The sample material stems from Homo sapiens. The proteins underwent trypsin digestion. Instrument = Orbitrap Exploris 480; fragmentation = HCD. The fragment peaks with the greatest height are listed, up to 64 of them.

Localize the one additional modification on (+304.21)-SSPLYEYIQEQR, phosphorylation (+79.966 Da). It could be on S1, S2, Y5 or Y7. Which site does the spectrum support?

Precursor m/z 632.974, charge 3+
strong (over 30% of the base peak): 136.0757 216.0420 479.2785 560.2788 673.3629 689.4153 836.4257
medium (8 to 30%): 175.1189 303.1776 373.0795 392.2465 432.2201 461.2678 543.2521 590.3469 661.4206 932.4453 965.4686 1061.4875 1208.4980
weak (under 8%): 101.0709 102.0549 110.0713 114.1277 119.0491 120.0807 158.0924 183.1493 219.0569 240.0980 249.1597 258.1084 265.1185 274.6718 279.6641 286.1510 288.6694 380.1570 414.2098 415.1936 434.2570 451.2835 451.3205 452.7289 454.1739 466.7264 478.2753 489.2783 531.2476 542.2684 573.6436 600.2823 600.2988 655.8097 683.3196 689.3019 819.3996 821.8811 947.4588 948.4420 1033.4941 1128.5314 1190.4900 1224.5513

Judged by y6 at 836.4257, y7 at 965.4686 and b6 at 1061.4875, the fit is to Y5 and not to Y7. Placement on Y5 fits b2 at 479.2785, b4 at 689.4153 and y8 at 1208.4980; placement on S2 does not. b2 at 479.2785, b4 at 689.4153 and y8 at 1208.4980 can be explained by Y5 but not by S1. The peptide is (+304.21)-SSPLY(+79.97)EYIQEQR, with the modification on Y5.

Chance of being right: 0.99
Identified fragments: 101.0709 imm Q, 102.0549 imm E, 136.0757 imm Y, 158.0924 y1-NH3, 175.1189 y1, 216.0420 imm Y(ph), 240.0980 QE-H2O internal, 258.1084 QE internal, 286.1510 y2-NH3, 303.1776 y2, 373.0795 Y(+79.97)E internal, 392.2465 b1, 414.2098 y3-H2O, 415.1936 y3-NH3, 432.2201 y3, 451.2835 a2, 454.1739 PLY(+79.97) internal, 461.2678 b2-H2O, 479.2785 b2, 542.2684 y4-H2O, 543.2521 y4-NH3, 560.2788 y4, 661.4206 a4, 673.3629 y5, 689.4153 b4, 819.3996 y6-NH3, 836.4257 y6, 932.4453 b5, 947.4588 y7-H2O, 948.4420 y7-NH3, 965.4686 y7, 1033.4941 a6, 1061.4875 b6, 1190.4900 y8-H2O, 1208.4980 y8, 1224.5513 b7